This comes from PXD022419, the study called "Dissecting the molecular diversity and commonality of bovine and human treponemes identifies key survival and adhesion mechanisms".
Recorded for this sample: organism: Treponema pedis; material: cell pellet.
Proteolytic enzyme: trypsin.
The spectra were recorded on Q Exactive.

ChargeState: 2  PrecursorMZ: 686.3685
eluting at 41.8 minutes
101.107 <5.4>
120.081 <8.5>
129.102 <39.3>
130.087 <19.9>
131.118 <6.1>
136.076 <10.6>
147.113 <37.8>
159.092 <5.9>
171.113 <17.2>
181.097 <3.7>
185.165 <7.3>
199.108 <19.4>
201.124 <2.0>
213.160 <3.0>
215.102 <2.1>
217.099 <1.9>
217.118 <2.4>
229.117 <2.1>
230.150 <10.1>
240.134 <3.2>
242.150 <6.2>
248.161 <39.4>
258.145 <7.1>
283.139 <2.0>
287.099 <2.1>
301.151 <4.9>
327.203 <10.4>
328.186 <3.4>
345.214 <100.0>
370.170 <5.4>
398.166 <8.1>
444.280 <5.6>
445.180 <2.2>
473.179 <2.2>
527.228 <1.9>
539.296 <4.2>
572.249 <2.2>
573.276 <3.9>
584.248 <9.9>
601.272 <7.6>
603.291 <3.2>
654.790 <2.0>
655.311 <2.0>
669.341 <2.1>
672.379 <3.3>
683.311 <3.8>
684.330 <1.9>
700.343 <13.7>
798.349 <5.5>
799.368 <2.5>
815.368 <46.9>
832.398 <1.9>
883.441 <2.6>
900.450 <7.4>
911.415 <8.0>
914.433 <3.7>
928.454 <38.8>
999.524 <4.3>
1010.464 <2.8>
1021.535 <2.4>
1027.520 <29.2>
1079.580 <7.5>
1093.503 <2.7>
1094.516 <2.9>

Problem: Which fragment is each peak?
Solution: 147.113 = y1, 248.161 = y2, 345.214 = y3, 444.280 = y4, 301.151 = b3, 601.272 = b5, 700.343 = b6, 815.368 = b7, 928.454 = b8, 1027.520 = b9, 129.102 = y1-H2O, 130.087 = y1-NH3, 230.150 = y2-H2O, 327.203 = y3-H2O, 328.186 = y3-NH3, 283.139 = b3-H2O, 398.166 = b4-NH3, 584.248 = b5-NH3, 683.311 = b6-NH3, 798.349 = b7-NH3, 101.107 = a1, 573.276 = a5, 999.524 = a9, 171.113 = PT-CO internal, 181.097 = PT-H2O internal, 185.165 = IV-CO internal, 199.108 = PT internal, 201.124 = DI-CO internal, 213.160 = IV internal, 215.102 = VD internal, 229.117 = DI internal, 287.099 = GDN internal, 473.179 = GDNW internal, 159.092 = immonium W

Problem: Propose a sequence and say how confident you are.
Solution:
* KGDNWVDIVPTK	secure

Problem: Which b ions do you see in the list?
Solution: b3, b5, b6, b7, b8 and b9.